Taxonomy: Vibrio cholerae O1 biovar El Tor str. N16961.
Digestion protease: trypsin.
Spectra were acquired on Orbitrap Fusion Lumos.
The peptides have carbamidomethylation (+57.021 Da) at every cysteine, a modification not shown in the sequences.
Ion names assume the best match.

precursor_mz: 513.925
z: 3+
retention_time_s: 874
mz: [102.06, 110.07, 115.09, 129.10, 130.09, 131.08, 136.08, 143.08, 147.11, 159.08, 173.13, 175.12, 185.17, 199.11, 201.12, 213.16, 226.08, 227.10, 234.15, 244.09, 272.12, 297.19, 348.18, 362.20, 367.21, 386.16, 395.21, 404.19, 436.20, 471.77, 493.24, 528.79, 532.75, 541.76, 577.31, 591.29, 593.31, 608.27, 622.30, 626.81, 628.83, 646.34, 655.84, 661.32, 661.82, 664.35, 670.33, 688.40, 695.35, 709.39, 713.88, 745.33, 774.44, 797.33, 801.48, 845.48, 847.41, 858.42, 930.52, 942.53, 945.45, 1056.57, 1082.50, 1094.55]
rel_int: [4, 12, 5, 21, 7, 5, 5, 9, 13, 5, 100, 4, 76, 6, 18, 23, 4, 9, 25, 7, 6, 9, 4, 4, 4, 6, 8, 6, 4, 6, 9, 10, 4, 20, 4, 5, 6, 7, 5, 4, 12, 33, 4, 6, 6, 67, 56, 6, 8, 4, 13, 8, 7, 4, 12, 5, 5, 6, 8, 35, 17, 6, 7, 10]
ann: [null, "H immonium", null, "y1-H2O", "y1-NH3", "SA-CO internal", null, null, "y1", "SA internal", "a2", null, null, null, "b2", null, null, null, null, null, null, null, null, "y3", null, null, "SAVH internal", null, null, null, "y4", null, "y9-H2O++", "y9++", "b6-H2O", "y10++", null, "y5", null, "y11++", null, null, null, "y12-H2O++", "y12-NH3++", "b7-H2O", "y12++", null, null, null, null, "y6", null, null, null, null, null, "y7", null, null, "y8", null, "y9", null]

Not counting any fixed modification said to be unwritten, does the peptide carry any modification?
Negative.

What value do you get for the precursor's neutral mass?
Neutral mass: 1538.753 Da; formula: (m/z − 1.00728) × 3.

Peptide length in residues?
Residues: 14.

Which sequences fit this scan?
* SISAVHSIHDMSQK (confidence 0.98)
Another precursor seems to contribute: LVAAENPAKPLSDSK, 3+, precursor 513.95. Ions: b2 213.16, y2 234.15, y4 436.20, y6 646.34, y9 942.53, y10 1056.57